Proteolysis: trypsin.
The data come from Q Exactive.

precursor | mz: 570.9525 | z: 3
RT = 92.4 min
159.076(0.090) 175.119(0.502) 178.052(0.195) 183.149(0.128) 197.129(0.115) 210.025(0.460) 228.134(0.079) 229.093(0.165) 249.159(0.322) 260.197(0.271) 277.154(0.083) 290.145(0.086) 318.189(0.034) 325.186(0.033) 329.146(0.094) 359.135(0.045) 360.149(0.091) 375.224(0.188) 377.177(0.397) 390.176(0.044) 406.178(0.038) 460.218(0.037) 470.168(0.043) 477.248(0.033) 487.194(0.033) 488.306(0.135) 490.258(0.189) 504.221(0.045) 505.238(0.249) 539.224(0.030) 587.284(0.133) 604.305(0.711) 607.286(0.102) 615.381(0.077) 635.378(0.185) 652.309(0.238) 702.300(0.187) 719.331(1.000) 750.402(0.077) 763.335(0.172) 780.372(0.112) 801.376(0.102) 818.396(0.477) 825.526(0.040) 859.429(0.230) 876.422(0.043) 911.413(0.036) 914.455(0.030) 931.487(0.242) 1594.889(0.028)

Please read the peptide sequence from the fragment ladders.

The precursor has m/z 570.9525 and charge 3+, which gives a neutral mass of 1709.836 Da.

y ions, from the C-terminus, starting at water plus a proton (19.018):
y1 175.119: +156.101 = R
y2 290.145: +115.026 = D
y3 377.177: +87.032 = S
y4 490.258: +113.081 = L/I
y5 604.305: +114.047 = N
y6 719.331: +115.026 = D
y7 818.396: +99.065 = V
y8 931.487: +113.091 = L/I
Delta mass, final y ion to intact peptide (MH+): 779.36 = residues left unassigned

The b ions, taken from the N-terminus, build up from a proton (1.007):
b2 277.154: +276.147 = a gap that could be L/I + Y
b4 505.238: +228.084 = a gap that could be M + P, or N + N
b5 652.309: +147.071 = F
b6 780.372: +128.063 = Q

Reading, N- to C-terminus: {276.147}{228.084}FQLVDNLSDR (unresolved stretches are given as masses). Each L may be isoleucine.

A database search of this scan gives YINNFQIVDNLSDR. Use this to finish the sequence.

YI weighs 276.147, for the gap of 276.147.
NN weighs 228.086, for the gap of 228.084.
Total: 1709.837 Da calculated, 1709.836 Da from the precursor.

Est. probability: 99%
Peaks accounted for: 175.12: y1 | 290.15: y2 | 377.18: y3 | 490.26: y4 | 604.31: y5 | 719.33: y6 | 818.40: y7 | 931.49: y8 | 277.15: b2 | 505.24: b4 | 652.31: b5 | 780.37: b6 | 360.15: y3-NH3 | 587.28: y5-NH3 | 702.30: y6-NH3 | 801.38: y7-NH3 | 914.46: y8-NH3 | 763.34: b6-NH3 | 876.42: b7-NH3 | 249.16: a2 | 477.25: a4 | 228.13: int IN | 229.09: int NN | 329.15: int VDN | 390.18: int NFQ | 504.22: int NNFQ